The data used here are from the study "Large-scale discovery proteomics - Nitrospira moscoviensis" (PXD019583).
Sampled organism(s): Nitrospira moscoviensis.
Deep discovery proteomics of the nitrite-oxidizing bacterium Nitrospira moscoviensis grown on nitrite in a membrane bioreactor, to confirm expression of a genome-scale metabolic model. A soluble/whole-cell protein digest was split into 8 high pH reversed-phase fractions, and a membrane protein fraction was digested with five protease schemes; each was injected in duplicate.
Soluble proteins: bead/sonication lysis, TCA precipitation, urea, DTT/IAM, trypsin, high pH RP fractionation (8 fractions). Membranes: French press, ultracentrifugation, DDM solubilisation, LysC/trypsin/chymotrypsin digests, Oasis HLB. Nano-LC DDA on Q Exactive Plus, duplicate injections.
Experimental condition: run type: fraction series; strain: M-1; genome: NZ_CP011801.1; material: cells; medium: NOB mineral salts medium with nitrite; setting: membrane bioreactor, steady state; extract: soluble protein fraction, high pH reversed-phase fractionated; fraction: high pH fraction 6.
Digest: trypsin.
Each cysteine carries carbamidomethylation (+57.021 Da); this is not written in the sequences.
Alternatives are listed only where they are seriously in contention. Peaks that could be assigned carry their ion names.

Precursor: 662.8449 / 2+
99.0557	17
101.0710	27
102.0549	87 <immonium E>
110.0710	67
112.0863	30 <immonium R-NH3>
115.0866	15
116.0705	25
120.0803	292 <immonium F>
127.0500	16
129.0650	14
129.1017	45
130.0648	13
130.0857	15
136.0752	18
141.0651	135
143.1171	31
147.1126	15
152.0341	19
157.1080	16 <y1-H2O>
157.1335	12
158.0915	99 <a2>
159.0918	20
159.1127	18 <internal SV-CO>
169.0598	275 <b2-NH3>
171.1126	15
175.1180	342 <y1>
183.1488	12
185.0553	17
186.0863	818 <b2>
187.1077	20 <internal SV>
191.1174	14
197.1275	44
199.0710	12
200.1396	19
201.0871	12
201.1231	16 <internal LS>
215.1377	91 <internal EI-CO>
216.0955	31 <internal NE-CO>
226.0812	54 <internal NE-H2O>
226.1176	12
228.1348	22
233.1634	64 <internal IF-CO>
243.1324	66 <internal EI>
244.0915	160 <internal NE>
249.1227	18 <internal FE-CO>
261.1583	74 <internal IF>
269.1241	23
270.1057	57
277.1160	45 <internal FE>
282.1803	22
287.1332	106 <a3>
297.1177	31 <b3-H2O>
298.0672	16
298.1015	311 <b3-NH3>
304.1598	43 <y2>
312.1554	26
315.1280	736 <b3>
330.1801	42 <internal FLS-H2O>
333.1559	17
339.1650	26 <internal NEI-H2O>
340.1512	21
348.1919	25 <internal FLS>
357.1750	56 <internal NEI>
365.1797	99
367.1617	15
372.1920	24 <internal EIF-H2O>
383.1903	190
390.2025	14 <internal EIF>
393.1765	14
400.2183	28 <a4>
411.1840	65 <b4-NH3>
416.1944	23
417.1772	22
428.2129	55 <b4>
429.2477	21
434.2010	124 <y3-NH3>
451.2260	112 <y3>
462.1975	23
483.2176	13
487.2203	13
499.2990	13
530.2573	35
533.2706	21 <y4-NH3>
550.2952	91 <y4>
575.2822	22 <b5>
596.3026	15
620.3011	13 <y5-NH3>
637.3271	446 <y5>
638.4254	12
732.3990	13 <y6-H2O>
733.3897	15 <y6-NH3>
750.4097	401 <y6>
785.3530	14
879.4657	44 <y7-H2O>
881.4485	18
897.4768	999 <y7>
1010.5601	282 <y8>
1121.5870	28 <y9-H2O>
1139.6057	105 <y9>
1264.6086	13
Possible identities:
#1 ANEIFLSVFER, probability 99%
Modified residues: none | Molecular formula: C61H93N15O18 | Precursor error: -5.3 ppm | Share of listed intensity explained: 83% | Backbone bonds with an ion: 9 of 10 | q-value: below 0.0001 | Organism: Nitrospira moscoviensis | Observed mass: 1323.675 Da | Stretches of unproven order: A1-N2